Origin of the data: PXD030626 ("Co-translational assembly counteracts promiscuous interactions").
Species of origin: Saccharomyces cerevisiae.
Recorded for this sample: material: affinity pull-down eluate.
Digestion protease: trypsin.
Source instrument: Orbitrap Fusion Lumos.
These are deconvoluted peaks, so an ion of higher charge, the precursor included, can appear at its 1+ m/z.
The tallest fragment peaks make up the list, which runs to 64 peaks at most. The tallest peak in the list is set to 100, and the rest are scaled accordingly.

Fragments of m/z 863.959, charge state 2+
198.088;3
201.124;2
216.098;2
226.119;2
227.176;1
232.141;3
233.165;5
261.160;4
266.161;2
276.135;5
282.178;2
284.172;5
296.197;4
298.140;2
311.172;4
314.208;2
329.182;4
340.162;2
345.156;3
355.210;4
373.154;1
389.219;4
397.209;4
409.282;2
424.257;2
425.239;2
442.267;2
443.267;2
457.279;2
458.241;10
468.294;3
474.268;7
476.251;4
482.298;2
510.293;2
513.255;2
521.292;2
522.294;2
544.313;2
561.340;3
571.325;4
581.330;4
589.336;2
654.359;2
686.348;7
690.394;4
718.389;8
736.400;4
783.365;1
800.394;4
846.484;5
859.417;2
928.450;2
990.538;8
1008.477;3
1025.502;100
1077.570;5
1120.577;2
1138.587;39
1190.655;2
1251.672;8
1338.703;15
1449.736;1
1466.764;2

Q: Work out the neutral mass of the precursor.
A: 1725.903 Da = 2 × (m/z − 1.00728).

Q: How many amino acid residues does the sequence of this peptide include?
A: Residues: 15.

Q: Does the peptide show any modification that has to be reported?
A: None to report.

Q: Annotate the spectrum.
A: int. QS-H2O (198.088), int. SI (201.124), int. QS (216.098), int. PQ (226.119), int. IL (227.176), y2 (232.141), a2 (233.165), b2 (261.160), int. FQ (276.135), int. SIL-H2O (296.197), int. QSI-H2O (311.172), int. SIL (314.208), int. QSI (329.182), int. PQN (340.162), b3 (389.219), int. QSIL (442.267), b4-H2O (458.241), y4 (474.268), b4 (476.251), y9(2+) (513.255), a5 (561.340), b5-H2O (571.325), b5 (589.336), y6 (686.348), y7-NH3 (783.365), y7 (800.394), y8 (928.450), y9-NH3 (1008.477), y9 (1025.502), y10-H2O (1120.577), y10 (1138.587), y11 (1251.672), y12 (1338.703), y13-NH3 (1449.736), y13 (1466.764)

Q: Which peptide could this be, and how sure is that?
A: LFQSILPQNPDIEGR (confident, 99%)

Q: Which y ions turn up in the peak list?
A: y2, y4, y6, y7, y8, y9, y10, y11, y12 and y13.

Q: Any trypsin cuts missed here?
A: Missed cleavages: none.

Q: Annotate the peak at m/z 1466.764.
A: m/z 1466.764 is labelled y13, which refers to the last 13 residues (QSILPQNPDIEGR), charge 1+.

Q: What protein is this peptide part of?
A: Ribosome production factor 1 (RPF1, P38805), residues 213 to 227.